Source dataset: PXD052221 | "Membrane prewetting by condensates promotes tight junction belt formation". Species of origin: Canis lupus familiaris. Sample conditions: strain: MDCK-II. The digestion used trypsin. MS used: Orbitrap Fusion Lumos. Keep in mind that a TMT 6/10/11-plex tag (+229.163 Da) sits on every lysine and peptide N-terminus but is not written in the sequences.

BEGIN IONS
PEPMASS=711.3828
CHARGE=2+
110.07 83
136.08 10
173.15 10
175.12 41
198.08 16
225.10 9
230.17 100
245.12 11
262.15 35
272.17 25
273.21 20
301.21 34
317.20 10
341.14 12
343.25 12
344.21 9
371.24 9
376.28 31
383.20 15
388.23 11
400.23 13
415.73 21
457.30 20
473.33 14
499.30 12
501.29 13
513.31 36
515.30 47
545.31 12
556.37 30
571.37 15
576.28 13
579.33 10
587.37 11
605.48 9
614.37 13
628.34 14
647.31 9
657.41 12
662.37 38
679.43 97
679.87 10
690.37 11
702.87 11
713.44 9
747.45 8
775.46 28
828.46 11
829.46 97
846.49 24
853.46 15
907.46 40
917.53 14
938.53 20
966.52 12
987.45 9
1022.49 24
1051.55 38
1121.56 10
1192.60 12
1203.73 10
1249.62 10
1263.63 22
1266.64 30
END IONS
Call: AVDFLAANESR (prob. 99%)
Mods: only the fixed ones; Theoretical neutral mass: 1420.7513 Da; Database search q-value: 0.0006; Observed mass: 1420.751 Da; Residues whose order the peaks leave open: N8-E9
Annotation: 175.12 y1 | 230.17 cleaved tag | 245.12 y2-NH3 | 262.15 y2 | 273.21 a1 | 301.21 b1 | 515.30 b3 | 647.31 y6 | 662.37 b4 | 702.87 parent-NH3 2+ | 775.46 b5 | 846.49 b6 | 907.46 y8 | 917.53 b7 | 1022.49 y9 | 1121.56 y10